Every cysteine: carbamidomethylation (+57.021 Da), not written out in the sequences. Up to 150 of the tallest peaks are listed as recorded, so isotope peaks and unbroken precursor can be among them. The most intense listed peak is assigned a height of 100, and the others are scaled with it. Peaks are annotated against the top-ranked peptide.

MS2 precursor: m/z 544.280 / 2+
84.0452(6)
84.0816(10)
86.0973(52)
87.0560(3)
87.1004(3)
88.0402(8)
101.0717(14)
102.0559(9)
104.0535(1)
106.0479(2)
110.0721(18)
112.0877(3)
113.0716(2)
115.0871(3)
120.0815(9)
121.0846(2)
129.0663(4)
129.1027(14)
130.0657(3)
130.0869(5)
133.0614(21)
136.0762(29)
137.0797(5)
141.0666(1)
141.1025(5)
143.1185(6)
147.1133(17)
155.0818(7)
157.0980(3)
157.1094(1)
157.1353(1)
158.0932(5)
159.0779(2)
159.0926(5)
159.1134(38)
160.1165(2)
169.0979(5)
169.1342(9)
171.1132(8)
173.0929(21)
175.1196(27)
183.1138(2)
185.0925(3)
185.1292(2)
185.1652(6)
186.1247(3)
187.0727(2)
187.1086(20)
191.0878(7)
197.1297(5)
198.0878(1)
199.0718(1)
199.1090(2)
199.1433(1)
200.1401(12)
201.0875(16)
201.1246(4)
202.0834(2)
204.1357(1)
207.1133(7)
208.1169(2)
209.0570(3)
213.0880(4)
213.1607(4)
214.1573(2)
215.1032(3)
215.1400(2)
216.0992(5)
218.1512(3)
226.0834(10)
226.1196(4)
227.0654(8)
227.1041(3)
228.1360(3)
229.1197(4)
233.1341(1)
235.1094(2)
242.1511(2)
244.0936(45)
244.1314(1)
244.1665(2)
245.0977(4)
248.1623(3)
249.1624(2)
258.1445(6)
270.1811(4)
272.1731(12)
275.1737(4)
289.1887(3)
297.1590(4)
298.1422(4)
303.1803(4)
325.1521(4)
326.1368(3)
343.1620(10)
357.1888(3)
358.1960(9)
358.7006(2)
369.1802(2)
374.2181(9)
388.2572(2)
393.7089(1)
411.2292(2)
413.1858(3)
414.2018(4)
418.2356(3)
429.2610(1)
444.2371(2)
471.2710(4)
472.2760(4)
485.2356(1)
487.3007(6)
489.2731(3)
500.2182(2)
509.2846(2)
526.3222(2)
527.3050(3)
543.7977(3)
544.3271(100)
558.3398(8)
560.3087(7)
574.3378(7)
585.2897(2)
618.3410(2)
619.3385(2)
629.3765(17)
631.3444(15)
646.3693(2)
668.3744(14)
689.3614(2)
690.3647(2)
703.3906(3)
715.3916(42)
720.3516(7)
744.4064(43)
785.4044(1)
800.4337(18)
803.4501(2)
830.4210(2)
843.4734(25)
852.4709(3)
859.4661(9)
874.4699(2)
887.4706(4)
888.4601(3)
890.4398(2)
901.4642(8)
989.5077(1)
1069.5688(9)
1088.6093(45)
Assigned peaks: 175.1196 -> y_1, 303.1803 -> y_3, 374.2181 -> y_4, 487.3007 -> y_5, 558.3398 -> y_6, 629.3765 -> y_7, 744.4064 -> y_8, 843.4734 -> y_9, 244.0936 -> b_2, 343.1620 -> b_3, 157.1094 -> y_1-H2O, 158.0932 -> y_1-NH3, 357.1888 -> y_4-NH3, 226.0834 -> b_2-H2O, 227.0654 -> b_2-NH3, 325.1521 -> b_3-H2O, 326.1368 -> b_3-NH3, 88.0402 -> a_1, 216.0992 -> a_2, 242.1511 -> int(LAG), 414.2018 -> int(QVDA), 84.0452 -> imm(Q-NH3), 86.0973 -> imm(L/I), 101.0717 -> imm(Q), 112.0877 -> imm(R-NH3), 87.1004 -> imm(L/I) isotope, 245.0977 -> b_2 isotope
Likeliest peptide: DQVDAALAGAR with an M+1 precursor [90%]
Elemental formula: C44H75N15O17
Backbone bonds with an ion: 8 of 10
Observed mass: 1086.545 Da (M+1 peak)
Order taken from the database: D1-Q2, G9-A10
Looks chimeric with: SVADPAQFPR [z=2] - 187.1086 -> b_2, 258.1445 -> b_3, 272.1731 -> y_2, 618.3410 -> y_5, 715.3916 -> y_6, 830.4210 -> y_7, 901.4642 -> y_8

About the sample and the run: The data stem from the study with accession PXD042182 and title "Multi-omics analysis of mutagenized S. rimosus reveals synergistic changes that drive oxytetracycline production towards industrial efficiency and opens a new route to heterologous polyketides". In terms of species, the sample is from Streptomyces rimosus subsp. rimosus. Experimental condition: material: cells. Proteins were proteolysed with trypsin. The experiment used Q Exactive HF as its mass spectrometer. Peaks come from MaxQuant's processed lists, in which most multiply charged fragments are given as 1+.